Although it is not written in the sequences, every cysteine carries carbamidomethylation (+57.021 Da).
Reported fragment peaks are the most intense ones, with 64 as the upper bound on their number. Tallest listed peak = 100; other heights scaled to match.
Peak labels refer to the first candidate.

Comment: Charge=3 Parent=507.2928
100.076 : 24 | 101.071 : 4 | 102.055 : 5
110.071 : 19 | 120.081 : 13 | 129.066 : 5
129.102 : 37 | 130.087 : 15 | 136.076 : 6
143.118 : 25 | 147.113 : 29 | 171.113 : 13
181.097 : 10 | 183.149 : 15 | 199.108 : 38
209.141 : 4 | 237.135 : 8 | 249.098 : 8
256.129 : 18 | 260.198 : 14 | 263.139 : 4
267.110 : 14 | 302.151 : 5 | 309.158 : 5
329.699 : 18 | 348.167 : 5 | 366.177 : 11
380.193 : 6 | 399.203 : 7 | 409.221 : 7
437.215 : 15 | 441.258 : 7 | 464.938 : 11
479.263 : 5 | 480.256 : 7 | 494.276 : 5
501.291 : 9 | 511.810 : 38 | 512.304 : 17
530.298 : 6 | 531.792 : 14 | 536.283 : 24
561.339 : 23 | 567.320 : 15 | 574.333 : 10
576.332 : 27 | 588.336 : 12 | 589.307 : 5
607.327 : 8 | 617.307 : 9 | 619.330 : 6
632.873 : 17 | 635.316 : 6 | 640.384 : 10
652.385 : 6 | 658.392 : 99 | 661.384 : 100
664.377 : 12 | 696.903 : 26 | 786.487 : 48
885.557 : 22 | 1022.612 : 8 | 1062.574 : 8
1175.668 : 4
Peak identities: 100.08 = a1 | 101.07 = internal-AG-CO | 102.06 = immonium E | 110.07 = immonium H | 120.08 = immonium F | 129.07 = internal-AG | 129.10 = y1-H2O | 130.09 = y1-NH3 | 147.11 = y1 | 171.11 = a2 | 181.10 = b2-H2O | 199.11 = b2 | 209.14 = internal-HV-CO | 237.14 = internal-HV | 249.10 = internal-EH-H2O | 256.13 = b3 | 260.20 = y2 | 267.11 = internal-EH | 302.15 = internal-PGF | 309.16 = b6-H2O 2+ | 329.70 = y6 2+ | 348.17 = internal-EHV-H2O | 366.18 = internal-EHV | 380.19 = internal-IEH | 399.20 = internal-PPGF | 437.22 = internal-GIEH | 441.26 = y12 3+ | 464.94 = y13 3+ | 479.26 = internal-IEHV | 501.29 = prec-H2O 3+ | 511.81 = y9 2+ | 561.34 = y5 | 576.33 = y10 2+ | 617.31 = b6-H2O | 632.87 = y11 2+ | 635.32 = b6 | 652.39 = y12-H2O 2+ | 658.39 = y6 | 661.38 = y12 2+ | 696.90 = y13 2+ | 786.49 = y7 | 885.56 = y8 | 1022.61 = y9
Best candidate: [Formyl]-VAGIEHVKPPGFIK
Reliability: fairly confident
PTMs: formylation on the N-terminus
Elemental formula: C72H114N18O18
Theoretical neutral mass: 1518.8558 Da
Matched intensity: 79%
Bonds covered: 11 of 13
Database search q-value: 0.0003
Species: Saccharomyces cerevisiae
Measured neutral mass: 1518.857 Da
Residues the ladder does not order: P10-F12

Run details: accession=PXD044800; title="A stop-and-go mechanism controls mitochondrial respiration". Sample organism: Saccharomyces cerevisiae. The sample: material: mitochondria. Digested with trypsin. Instrument = Orbitrap Exploris 480.